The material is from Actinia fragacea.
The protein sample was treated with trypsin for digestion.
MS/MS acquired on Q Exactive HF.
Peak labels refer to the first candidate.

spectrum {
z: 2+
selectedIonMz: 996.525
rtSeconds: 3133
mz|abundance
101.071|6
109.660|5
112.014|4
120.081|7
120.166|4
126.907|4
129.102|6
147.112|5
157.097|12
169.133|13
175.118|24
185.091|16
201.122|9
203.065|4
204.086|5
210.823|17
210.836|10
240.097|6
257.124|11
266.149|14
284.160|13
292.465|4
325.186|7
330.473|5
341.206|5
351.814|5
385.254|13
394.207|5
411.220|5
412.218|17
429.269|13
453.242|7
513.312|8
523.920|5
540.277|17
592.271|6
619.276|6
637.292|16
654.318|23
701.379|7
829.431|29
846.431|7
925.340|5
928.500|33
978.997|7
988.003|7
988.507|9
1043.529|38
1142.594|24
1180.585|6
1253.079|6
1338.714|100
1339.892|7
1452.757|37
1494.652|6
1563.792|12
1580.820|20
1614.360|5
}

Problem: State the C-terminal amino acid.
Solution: Arginine [R].

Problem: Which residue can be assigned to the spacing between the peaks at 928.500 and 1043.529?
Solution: The step is 115.029; aspartate (D) has residue mass 115.027 and matches it.

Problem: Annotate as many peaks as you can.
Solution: 175.118 is y1 +R; 385.254 is y3 +PL; 513.312 is y4 +Q; 701.379 is y6 +GM; 829.431 is y8 +GA; 928.500 is y9 +V; 1043.529 is y10 +D; 1142.594 is y11 +V; 1338.714 is y13 +PV; 1452.757 is y14 +N; 1580.820 is y15 +Q; 185.091 is b2 +SP; 284.160 is b3 +V; 412.218 is b4 +Q; 540.277 is b5 +Q; 654.318 is b6 +N; 1563.792 is y15-NH3; 846.431 is y16-NH3²⁺; 266.149 is b3-H2O; 394.207 is b4-H2O; 637.292 is b6-NH3; 157.097 is a2; 988.003 is precursor-NH3²⁺; 257.124 is internal-QQ; 325.186 is internal-PVQ; 411.220 is internal-PVVD; 453.242 is internal-PVQQ; 101.071 is Imm-Q; 988.507 is precursor-NH3²⁺ 13C

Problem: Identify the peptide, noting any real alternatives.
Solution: SPVQQNPVVDVGAGMQPLR (99%)

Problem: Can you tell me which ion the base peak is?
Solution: At m/z 1338.714: y13, corresponding to the last 13 residues (PVVDVGAGMQPLR), charge 1+.